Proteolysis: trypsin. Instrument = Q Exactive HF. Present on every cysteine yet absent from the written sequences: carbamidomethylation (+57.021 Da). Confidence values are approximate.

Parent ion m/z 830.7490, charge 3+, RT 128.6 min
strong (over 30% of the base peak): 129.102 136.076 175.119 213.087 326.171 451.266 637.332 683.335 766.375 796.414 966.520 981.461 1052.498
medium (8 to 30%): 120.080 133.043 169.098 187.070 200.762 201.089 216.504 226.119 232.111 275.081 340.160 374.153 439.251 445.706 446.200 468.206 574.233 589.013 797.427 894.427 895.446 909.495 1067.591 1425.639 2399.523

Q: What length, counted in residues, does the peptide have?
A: Peptide length = 23 residues.

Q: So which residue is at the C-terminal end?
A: Arginine, written R.

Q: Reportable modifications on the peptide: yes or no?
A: Modifications to report: none.

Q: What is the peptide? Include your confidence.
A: DNKPDIIIGVGGCVASQEGEYIR
ID confidence: firm

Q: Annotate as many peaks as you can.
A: 1052.498 is y_9, 136.076 is immonium Y, 637.332 is y_5, 981.461 is y_8, 175.119 is y_1, 326.171 is int(PDI), 451.266 is y_3, 766.375 is y_6, 683.335 is b_6, 796.414 is b_7, 966.520 is b_9, 213.087 is int(PD), 439.251 is int(PDII), 133.043 is immonium C(cam), 909.495 is b_8, 275.081 is int(GGC), 1425.639 is y_13, 894.427 is y_7, 895.446 is y_17-18^2, 340.160 is b_3-18, 187.070 is int(EG)

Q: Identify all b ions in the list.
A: b6, b7, b8 and b9.

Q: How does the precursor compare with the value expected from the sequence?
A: We calculate m/z 830.7480, so the error is +1.3 ppm.

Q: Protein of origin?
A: tRNA-2-methylthio-N(6)-dimethylallyladenosine synthase (miaB, B4EV28, Proteus mirabilis), residues 73 to 95.

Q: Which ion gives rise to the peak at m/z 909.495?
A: The ion observed at m/z 909.495 is b_8. It represents the first 8 residues (DNKPDIII), charge 1+.